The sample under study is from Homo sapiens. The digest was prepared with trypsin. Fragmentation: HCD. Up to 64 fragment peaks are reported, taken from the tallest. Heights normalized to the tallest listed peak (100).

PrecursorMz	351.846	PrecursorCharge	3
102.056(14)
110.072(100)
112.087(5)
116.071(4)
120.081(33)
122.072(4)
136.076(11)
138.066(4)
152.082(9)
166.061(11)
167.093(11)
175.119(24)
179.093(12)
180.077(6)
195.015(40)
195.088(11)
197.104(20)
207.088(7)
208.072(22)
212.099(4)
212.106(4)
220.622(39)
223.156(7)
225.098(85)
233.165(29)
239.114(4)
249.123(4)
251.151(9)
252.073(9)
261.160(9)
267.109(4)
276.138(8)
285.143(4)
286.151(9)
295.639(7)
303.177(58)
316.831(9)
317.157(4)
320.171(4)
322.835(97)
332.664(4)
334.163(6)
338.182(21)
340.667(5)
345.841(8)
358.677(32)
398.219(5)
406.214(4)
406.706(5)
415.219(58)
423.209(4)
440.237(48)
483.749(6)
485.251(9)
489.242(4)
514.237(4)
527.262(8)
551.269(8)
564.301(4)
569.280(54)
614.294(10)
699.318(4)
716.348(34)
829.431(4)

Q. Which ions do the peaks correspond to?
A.
175.119: y1 +R
303.177: y2 +Q
440.237: y3 +H
220.622: y3^2+
569.280: y4 +E
285.143: y4^2+
716.348: y5 +F
358.677: y5^2+
829.431: y6 +L
415.219: y6^2+
483.749: y7^2+ +H
322.835: y7^3+
225.098: b2 +SH
338.182: b3 +L
485.251: b4 +F
614.294: b5 +E
286.151: y2-NH3
423.209: y3-NH3
212.106: y3-NH3^2+
551.269: y4-H2O
276.138: y4-H2O^2+
699.318: y5-NH3
406.214: y6-H2O^2+
406.706: y6-NH3^2+
207.088: b2-H2O
320.171: b3-H2O
197.104: a2
345.841: prec-H2O^3+
527.262: prec^2+
223.156: int. HL-CO
233.165: int. LF-CO
239.114: int. EH-CO
251.151: int. HL
261.160: int. LF
267.109: int. EH
398.219: int. HLF
102.056: immonium E
110.072: immonium H
112.087: immonium R-NH3
120.081: immonium F

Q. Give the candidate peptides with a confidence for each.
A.
  SHLFEHQR - secure, 99%